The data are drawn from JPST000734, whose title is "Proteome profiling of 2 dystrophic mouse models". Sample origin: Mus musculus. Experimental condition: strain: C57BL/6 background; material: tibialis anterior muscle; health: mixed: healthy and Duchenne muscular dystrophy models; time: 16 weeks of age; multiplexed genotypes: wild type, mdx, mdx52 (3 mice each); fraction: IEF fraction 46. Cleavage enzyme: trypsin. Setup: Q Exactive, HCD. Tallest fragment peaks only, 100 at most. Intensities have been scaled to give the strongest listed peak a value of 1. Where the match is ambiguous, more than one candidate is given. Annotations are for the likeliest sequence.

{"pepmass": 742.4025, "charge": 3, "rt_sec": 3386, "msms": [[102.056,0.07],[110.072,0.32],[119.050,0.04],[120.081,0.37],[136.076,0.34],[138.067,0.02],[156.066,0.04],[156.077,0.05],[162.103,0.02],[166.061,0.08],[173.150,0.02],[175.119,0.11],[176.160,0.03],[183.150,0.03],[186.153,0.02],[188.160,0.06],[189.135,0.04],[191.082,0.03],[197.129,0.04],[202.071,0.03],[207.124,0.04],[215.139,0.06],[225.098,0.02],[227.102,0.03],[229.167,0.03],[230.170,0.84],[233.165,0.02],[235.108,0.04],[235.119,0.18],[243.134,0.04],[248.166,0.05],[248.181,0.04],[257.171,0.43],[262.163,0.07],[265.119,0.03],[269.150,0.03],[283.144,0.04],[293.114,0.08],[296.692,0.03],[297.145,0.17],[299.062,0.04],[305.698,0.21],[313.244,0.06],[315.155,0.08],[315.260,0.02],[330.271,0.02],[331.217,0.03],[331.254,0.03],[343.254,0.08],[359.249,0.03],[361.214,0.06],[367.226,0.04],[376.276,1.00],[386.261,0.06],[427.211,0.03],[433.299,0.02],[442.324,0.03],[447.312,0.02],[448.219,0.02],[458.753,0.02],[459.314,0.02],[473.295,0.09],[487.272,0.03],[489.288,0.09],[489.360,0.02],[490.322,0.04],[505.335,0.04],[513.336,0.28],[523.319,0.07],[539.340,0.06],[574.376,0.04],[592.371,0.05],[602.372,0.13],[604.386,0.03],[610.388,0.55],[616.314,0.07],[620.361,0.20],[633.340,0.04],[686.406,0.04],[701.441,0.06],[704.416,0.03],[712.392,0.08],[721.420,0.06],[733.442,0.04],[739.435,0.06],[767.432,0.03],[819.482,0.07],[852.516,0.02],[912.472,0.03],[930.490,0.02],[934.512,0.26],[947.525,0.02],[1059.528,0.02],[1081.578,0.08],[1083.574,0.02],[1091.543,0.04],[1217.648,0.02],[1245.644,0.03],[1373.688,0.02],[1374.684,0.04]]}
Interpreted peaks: 376.276 is y1 +K[+229.1629]; 513.336 is y2 +H; 257.171 is y2++; 610.388 is y3 +P; 305.698 is y3++; 739.435 is y4 +E; 852.516 is y5 +L; 331.217 is b1 +[+229.1629]-T; 819.482 is b4 +IFK[+100.0160]; 934.512 is b5 +D; 1081.578 is b6 +F; 1373.688 is b8 +YE; 359.249 is y1-NH3; 721.420 is y4-H2O; 361.214 is y4-H2O++; 458.753 is b5-H2O++; 207.124 is int(PH-CO); 215.139 is int(EL-CO); 227.102 is int(EP); 235.119 is int(PH); 243.134 is int(EL); 265.119 is int(YE-CO); 293.114 is int(YE); 102.056 is immonium E; 110.072 is immonium H; 120.081 is immonium F; 136.076 is immonium Y; 230.170 is intact tag; 1374.684 is b8 M+1
Peptide: [+229.1629]-TIFK[+100.0160]DFYELEPHK[+229.1629] (highly likely)
Share of listed intensity explained: 64%; Bonds covered: 9 of 12; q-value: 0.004; Measured neutral mass: 2224.186 Da